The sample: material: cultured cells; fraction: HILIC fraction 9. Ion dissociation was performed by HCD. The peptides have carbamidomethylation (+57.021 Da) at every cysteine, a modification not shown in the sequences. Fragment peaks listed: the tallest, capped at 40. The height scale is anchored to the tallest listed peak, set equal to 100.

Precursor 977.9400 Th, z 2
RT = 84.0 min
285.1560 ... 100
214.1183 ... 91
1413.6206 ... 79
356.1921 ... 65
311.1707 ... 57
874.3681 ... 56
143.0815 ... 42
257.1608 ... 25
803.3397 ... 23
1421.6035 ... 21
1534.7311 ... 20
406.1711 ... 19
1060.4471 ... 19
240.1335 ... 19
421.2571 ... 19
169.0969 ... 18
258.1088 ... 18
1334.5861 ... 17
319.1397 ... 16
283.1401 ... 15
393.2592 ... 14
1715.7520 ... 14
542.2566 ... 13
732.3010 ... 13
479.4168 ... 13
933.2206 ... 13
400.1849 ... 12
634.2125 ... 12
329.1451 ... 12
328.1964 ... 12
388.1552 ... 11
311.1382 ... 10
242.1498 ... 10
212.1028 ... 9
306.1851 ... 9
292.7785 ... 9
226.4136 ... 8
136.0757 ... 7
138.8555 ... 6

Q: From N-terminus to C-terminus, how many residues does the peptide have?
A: Residues: 19.

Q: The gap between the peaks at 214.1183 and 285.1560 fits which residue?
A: The match is alanine (A): gap 71.0377, residue mass 71.0371.

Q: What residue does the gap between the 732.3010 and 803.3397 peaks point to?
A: That is a gap of 71.0387, so it matches alanine (A) (residue mass 71.0371).

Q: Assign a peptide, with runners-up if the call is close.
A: AAAAAADPNAAWAAYYSHY (prob. 99%)

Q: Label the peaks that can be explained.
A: 136.08: Imm-Y, 143.08: b2, 212.10: int(PN), 214.12: b3, 257.16: a4, 258.11: int(AAD), 283.14: int(PNA), 285.16: b4, 319.14: y2, 328.20: a5, 329.15: int(AAAD), 356.19: b5, 406.17: y3, 542.26: b7, 732.30: y5, 803.34: y6, 874.37: y7, 1060.45: y8, 1413.62: y12